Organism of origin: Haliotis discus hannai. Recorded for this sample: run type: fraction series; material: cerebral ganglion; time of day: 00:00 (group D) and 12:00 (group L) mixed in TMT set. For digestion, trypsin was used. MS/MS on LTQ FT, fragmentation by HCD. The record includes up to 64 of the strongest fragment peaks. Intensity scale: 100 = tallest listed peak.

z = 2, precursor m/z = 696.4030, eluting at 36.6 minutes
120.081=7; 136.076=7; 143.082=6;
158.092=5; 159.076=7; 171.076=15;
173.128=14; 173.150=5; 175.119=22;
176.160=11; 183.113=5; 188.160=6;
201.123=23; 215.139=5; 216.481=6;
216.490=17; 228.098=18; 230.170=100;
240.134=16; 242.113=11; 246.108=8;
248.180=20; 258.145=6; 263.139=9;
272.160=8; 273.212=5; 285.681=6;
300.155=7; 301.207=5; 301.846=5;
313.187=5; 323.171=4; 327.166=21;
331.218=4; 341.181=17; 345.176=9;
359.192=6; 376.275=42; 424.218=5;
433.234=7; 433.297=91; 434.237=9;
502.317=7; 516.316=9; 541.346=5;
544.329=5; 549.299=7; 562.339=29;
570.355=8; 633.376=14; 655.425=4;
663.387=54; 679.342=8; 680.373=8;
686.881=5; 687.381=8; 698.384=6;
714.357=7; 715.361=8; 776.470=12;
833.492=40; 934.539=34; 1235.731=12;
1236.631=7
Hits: {"VTGSITGLTEGK(tmt)": "high"}
Molecular formula: C57[13C]4H107N14[15N]O21
Error: +3.2 ppm
Cleavages seen: 10 of 11
Source protein: Superoxide dismutase [Cu-Zn] (A0A5K5D8D9)
Location: 32-43
Measured neutral mass: 1390.791 Da
Peak annotations: 376.275 y1, 433.297 y2, 562.339 y3, 663.387 y4, 776.470 y5, 833.492 y6, 934.539 y7, 201.123 b2, 258.145 b3, 345.176 b4, 544.329 y3-H2O, 183.113 b2-H2O, 240.134 b3-H2O, 327.166 b4-H2O, 173.128 a2, 159.076 internal TG, 215.139 internal IT, 228.098 internal TGS-H2O, 246.108 internal TGS, 272.160 internal ITG, 359.192 internal TGSI, 230.170 whole tag